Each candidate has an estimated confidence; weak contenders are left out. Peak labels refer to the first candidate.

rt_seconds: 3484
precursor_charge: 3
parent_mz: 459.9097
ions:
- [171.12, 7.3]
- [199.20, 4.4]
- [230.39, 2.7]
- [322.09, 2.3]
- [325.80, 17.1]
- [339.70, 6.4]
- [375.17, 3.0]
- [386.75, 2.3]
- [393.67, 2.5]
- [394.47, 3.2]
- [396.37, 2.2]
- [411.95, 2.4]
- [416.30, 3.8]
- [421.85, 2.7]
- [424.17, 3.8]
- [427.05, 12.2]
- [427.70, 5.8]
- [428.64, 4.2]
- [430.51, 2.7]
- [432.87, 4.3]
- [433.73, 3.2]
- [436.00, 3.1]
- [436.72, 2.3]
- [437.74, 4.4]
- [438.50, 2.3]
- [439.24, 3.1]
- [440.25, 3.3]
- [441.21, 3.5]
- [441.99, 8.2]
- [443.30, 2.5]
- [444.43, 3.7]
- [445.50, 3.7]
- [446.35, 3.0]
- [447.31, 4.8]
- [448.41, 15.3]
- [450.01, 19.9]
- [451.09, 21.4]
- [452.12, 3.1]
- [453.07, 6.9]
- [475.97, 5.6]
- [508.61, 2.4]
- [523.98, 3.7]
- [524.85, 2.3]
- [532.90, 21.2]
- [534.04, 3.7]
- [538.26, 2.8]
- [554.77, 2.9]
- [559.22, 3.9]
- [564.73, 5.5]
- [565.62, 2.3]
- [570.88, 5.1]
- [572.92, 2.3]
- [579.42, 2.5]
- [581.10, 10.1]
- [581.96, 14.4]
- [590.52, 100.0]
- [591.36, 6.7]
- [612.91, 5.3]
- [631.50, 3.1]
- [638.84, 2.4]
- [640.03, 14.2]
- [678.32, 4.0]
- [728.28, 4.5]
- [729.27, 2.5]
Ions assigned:
322.09: y2 +FR
450.01: y3 +K
325.80: y5(2+) +AE
532.90: y9(2+)
590.52: y10(2+) +D
640.03: y11(2+) +V
427.05: y11(3+)
728.28: b7
581.10: y10-18(2+)
729.27: b7 iso1
Possible sequences: {"VVDNKGDAEKFR": "99%"}
Modifications: none
Explained intensity: 46%
Bond coverage: 6 of 11
Protein: CCT-beta (KIW84_034237, A0A9D4XY30)
Species: Pisum sativum

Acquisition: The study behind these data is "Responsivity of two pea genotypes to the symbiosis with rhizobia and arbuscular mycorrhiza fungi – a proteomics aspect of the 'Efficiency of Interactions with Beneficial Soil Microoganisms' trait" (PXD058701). Biological source: Lathyrus oleraceus. Recorded for this sample: strain: k-8274 (cv. Vendevil, highly responsive); material: root; treatment: Rhizobium leguminosarum bv. viciae RCAM 1026 + arbuscular mycorrhizal fungi; time: 4 weeks growth; medium: non-sterile soil. Digestion protease: trypsin. Which instrument and fragmentation? LTQ Orbitrap and CID. Fragment m/z values are accurate only to about 0.5.